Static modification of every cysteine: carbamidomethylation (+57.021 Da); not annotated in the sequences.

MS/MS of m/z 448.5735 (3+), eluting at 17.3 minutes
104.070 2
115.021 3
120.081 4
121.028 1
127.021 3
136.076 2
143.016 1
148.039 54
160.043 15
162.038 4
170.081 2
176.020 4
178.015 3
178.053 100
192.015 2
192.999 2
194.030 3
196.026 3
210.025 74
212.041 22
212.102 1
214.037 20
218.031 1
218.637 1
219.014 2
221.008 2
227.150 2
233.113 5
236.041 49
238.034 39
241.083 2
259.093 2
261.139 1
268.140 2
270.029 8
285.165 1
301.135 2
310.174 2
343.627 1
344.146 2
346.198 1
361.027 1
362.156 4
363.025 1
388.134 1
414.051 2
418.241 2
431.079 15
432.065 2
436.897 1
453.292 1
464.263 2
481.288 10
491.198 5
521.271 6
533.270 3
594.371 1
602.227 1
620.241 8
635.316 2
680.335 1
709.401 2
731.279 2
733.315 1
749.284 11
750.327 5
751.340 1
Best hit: QRPVIDNPNYK, 75% or anything else, 25%
What each peak is: [(136.076, "immonium Y"), (261.139, "y(4)^2"), (268.140, "b(2)-17"), (285.165, "b(2)"), (310.174, "y(2)"), (346.198, "b(6)-18^2"), (453.292, "a(4)"), (464.263, "b(4)-17"), (481.288, "b(4)"), (521.271, "y(4)"), (594.371, "b(5)"), (635.316, "y(5)"), (709.401, "b(6)"), (733.315, "y(6)-17"), (750.327, "y(6)")]

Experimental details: Taxon: Homo sapiens. Sample conditions: genotype: CPE knockout. Protease used: trypsin. The experiment used Orbitrap Exploris 480 as its mass spectrometer.